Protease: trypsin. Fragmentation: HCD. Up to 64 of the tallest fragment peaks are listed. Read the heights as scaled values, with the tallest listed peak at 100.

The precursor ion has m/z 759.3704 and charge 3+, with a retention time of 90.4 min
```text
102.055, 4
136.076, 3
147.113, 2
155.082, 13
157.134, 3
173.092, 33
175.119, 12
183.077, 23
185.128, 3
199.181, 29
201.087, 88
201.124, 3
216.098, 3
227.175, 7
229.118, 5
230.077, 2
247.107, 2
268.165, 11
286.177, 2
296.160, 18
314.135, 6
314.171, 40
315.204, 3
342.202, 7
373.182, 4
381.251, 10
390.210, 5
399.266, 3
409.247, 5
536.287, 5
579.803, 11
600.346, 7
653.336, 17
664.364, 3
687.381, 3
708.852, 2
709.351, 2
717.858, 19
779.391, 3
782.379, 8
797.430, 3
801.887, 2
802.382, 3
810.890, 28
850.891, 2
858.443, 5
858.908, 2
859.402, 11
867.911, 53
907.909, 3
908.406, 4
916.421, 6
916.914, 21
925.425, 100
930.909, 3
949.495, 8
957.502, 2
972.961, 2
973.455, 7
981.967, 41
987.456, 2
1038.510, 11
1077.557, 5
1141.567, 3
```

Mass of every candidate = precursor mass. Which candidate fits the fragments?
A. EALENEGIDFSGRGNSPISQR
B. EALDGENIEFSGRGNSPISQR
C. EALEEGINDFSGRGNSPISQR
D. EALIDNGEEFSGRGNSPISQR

(D)
b and y ions that find a matching peak: 13 for A, 14 for B, 13 for C and 18 for D.

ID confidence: 0.99
Peak assignments: {"a1": 102.055, "internal AL-CO": 157.134, "a2": 173.092, "y1": 175.119, "b2-H2O": 183.077, "internal AL": 185.128, "internal LI-CO": 199.181, "b2": 201.087, "internal IS": 201.124, "internal SQ": 216.098, "internal LI": 227.175, "internal ID": 229.118, "internal DN": 230.077, "a3": 286.177, "b3-H2O": 296.160, "b3": 314.171, "internal LID": 342.202, "y3-NH3": 373.182, "y3": 390.210, "b4-H2O": 409.247, "y10²⁺": 536.287, "y11²⁺": 579.803, "y5": 600.346, "y12²⁺": 653.336, "y6": 687.381, "y13-H2O²⁺": 708.852, "y13-NH3²⁺": 709.351, "y13²⁺": 717.858, "y14²⁺": 782.379, "y15-H2O²⁺": 801.887, "y15-NH3²⁺": 802.382, "y15²⁺": 810.890, "y8": 858.443, "y16-H2O²⁺": 858.908, "y16-NH3²⁺": 859.402, "y16²⁺": 867.911, "y17-H2O²⁺": 916.421, "y17-NH3²⁺": 916.914, "y17²⁺": 925.425, "y18-H2O²⁺": 972.961, "y18-NH3²⁺": 973.455, "y18²⁺": 981.967, "b19²⁺": 987.456, "y19²⁺": 1038.510, "y11-NH3": 1141.567}